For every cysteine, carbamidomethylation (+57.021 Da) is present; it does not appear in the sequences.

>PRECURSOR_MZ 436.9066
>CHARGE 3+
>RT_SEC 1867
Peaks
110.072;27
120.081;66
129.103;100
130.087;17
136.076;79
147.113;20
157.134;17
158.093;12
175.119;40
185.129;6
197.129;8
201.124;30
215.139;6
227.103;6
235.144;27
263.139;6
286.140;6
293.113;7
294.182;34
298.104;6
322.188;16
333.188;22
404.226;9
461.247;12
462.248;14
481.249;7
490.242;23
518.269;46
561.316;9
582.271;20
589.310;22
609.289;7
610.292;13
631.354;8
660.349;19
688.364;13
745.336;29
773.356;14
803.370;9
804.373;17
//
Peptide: ELQHVALGGAGTR (0.99)
Modifications: none
Precursor error: +2.6 ppm
Explained intensity: 29%
Precursor neutral mass: 1307.698 Da
Stretches of unproven order: E1-A6, G11-T12
Matched peaks: 110.072 is Imm-H | 158.093 is y1-NH3 | 175.119 is y1 | 215.139 is a2 | 333.188 is y3 | 404.226 is y4 | 461.247 is y5 | 490.242 is b4-H2O | 518.269 is y6 | 589.310 is b5-H2O | 631.354 is y7 | 660.349 is b6-H2O

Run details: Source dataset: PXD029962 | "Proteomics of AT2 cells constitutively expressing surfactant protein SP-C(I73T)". Species: Mus musculus. Experimental condition: strain: C57BL/6J; material: isolated lung alveolar type 2 cells; genotype: Sftpc I73T knock-in (I73T/CreERT). The digest was prepared with trypsin. Instrument: Q Exactive HF; fragmentation: HCD.